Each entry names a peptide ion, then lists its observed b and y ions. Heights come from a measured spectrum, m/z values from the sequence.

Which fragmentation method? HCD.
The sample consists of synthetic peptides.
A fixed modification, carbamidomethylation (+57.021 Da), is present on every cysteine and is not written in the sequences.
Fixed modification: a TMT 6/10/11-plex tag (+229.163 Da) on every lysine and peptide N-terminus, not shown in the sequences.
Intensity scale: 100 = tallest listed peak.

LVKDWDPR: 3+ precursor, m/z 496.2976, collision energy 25
175.119 3 y1
272.172 66 y2
457.807 5 b4^2
608.361 100 b6^2

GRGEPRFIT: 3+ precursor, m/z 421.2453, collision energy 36
120.066 43 y1
222.150 22 b2^2
250.661 8 b3^2
287.192 6 b1
315.182 100 b4^2
363.708 12 b5^2
441.759 10 b6^2
515.293 16 b7^2
536.319 2 y4
629.357 6 b4
633.372 51 y5
726.410 4 b5
819.436 10 y7

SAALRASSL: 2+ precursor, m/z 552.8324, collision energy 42
132.102 17 y1
219.134 26 y2
306.166 2 y3
317.202 19 b1
364.734 33 b5^2
388.239 23 b2
400.253 5 b6^2
443.769 9 b7^2
459.276 100 b3
487.285 19 b8^2
533.304 5 y5
572.361 41 b4
646.388 5 y6
717.425 8 y7
788.462 14 y8

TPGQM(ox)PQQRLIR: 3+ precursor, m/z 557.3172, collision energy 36
175.119 100 y1
201.147 1 y3^2
279.198 2 y4^2
288.203 8 y2
331.218 69 b1
343.227 4 y5^2
401.287 11 y3
455.783 27 y7^2
485.292 31 b3
613.351 71 b4
621.840 2 y10^2
635.332 5 b9^2
670.367 20 y11^2
685.447 1 y5
691.874 10 b10^2
748.416 10 b11^2
760.386 10 b5
910.558 6 y7

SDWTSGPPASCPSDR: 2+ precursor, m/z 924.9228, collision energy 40
175.119 56 y1
290.146 4 y2
317.202 16 b1
377.178 1 y3
432.229 100 b2
474.231 25 y4
618.308 20 b3
634.261 8 y5
719.356 15 b4
721.293 7 y6
792.331 3 y7
806.388 14 b5
863.410 31 b6
889.383 8 y8
960.462 3 b7
986.436 11 y9
1043.458 13 y10
1128.552 3 b9
1130.490 12 y11
1231.537 7 y12
1417.616 10 y13

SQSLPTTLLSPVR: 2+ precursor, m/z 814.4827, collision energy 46
175.119 64 y1
274.187 2 y2
317.202 46 b1
371.240 24 y3
445.261 59 b2
458.272 15 y4
532.293 100 b3
571.356 7 y5
645.377 85 b4
684.440 7 y6
742.430 4 b5
785.488 6 y7
843.477 12 b6
886.536 4 y8
944.525 11 b7
983.588 21 y9
1057.609 3 b8
1096.672 3 y10
1183.704 4 y11
1311.763 2 y12